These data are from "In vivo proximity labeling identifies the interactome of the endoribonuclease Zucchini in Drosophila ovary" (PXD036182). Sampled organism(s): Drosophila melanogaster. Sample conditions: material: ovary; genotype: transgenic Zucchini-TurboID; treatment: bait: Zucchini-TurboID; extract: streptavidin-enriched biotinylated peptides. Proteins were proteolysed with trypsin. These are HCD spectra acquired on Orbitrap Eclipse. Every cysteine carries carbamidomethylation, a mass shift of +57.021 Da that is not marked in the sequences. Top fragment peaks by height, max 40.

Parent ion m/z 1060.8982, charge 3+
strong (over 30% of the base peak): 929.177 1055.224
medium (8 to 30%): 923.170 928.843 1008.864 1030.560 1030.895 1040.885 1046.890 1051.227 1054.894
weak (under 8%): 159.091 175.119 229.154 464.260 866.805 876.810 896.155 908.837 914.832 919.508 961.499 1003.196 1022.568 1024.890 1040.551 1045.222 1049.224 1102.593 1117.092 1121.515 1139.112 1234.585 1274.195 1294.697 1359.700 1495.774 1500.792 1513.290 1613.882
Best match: [Gln->pyro-Glu]-QAVDVSPLRRVNQAIWLLCTGAREAAFR
Match confidence: 30%
Also possible: [Gln->pyro-Glu]-QAVDVSPLRRVNQAIWLICTGAREAAFR - 30%
The sequence fits with Ile and with Leu.
Peak assignments for the leading candidate: 159.091 [imm(W)] | 175.119 [y_1] | 464.260 [y_4] | 961.499 [y_9-17] | 1054.894 [precursor-18^3] | 1055.224 [precursor-17^3] | 1121.515 [y_10-17] | 1234.585 [y_11-17] | 1294.697 [b_23^2] | 1500.792 [b_14-17] | 1613.882 [b_15-17]